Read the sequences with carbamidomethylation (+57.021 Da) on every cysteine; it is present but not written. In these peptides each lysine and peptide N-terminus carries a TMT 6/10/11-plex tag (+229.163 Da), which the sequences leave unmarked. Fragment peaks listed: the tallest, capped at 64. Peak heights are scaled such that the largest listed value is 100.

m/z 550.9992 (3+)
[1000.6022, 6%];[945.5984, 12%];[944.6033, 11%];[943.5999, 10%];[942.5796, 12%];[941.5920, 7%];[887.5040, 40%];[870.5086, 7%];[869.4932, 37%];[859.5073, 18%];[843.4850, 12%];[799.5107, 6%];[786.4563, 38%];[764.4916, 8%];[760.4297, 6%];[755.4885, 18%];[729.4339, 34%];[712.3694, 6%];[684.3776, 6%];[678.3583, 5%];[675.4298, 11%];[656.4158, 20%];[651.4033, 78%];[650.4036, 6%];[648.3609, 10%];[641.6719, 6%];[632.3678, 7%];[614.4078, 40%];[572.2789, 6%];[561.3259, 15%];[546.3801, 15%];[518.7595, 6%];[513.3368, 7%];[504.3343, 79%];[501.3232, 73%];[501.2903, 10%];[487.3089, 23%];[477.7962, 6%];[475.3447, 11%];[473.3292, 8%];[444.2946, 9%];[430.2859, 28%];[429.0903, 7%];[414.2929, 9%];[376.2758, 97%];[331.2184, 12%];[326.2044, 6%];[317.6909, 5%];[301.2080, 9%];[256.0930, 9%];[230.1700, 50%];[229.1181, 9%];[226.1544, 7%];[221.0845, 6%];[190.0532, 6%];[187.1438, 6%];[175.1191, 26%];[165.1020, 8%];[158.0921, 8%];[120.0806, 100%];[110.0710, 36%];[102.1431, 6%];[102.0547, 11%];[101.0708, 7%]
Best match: TVALDGTLFQK (99%)
Precursor error: -0.0 ppm | Matched intensity: 65%
Fragment annotation: 101.0708 [Imm-Q], 120.0806 [Imm-F], 229.1181 [int. LD], 230.1700 [cleaved tag], 317.6909 [y3-NH3++], 326.2044 [y3++], 331.2184 [b1], 376.2758 [y1], 430.2859 [b2], 473.3292 [a3], 487.3089 [y2-NH3], 501.3232 [b3], 504.3343 [y2], 614.4078 [b4], 651.4033 [y3], 729.4339 [b5], 764.4916 [y4], 786.4563 [b6], 859.5073 [a7], 869.4932 [b7-H2O], 887.5040 [b7]

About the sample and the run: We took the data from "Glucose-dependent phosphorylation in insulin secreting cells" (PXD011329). The sample was prepared from Rattus norvegicus. RIPA lysis, TCEP reduction, iodoacetamide alkylation, methanol/chloroform precipitation, trypsin/LysC digestion, TMT10plex labelling and pooling, TiO2 phosphopeptide enrichment; nano RP-LC MS/MS on an LTQ Orbitrap Elite with C18 PepMap columns. Experimental condition: strain: INS-1E; material: cell lysate; medium: Krebs-Ringer bicarbonate HEPES buffer; multiplexed conditions: high glucose 16.7 mM and low glucose 2.5 mM at 5, 30 and 60 min. Protease used: trypsin. Spectra were acquired on LTQ Orbitrap Elite.